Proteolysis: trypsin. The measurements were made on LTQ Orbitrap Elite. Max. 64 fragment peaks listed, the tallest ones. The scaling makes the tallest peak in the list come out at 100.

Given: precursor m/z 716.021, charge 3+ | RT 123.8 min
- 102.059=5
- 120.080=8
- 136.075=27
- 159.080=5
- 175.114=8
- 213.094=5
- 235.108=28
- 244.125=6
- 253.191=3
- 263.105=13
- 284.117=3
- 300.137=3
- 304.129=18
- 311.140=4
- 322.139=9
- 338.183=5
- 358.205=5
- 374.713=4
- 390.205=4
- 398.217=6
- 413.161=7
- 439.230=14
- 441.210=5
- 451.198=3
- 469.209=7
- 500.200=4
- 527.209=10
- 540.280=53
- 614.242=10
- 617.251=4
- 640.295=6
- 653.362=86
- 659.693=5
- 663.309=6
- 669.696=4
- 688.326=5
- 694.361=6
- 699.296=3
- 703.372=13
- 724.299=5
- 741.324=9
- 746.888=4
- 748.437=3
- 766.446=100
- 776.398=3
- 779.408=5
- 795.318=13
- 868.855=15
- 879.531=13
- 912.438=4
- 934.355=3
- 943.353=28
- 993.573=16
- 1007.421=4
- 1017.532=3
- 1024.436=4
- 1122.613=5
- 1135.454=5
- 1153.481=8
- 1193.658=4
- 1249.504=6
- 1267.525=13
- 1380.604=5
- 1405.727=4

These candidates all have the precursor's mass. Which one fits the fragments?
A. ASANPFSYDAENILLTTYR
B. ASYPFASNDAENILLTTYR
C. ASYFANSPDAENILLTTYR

ASYFANSPDAENILLTTYR, listed as C. Matched b and y ions stand at 14 for A, 14 for B and 19 for C.

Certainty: 0.99
Assigned peaks: immonium F 120.080 | immonium Y 136.075 | b3-H2O 304.129 | YF internal 311.140 | b3 322.139 | y2 338.183 | y3 439.230 | a4 441.210 | b4-H2O 451.198 | b4 469.209 | PDAEN internal 527.209 | y4 540.280 | PDAENI internal 640.295 | y5 653.362 | y12-H2O++ 694.361 | y12++ 703.372 | b7-NH3 724.299 | b7 741.324 | y13++ 746.888 | y6-H2O 748.437 | y6 766.446 | y7 879.531 | y8 993.573 | b10-NH3 1007.421 | b10 1024.436 | y9 1122.613 | b11 1153.481 | y10 1193.658 | b12-H2O 1249.504 | b12 1267.525 | b13 1380.604 | y12 1405.727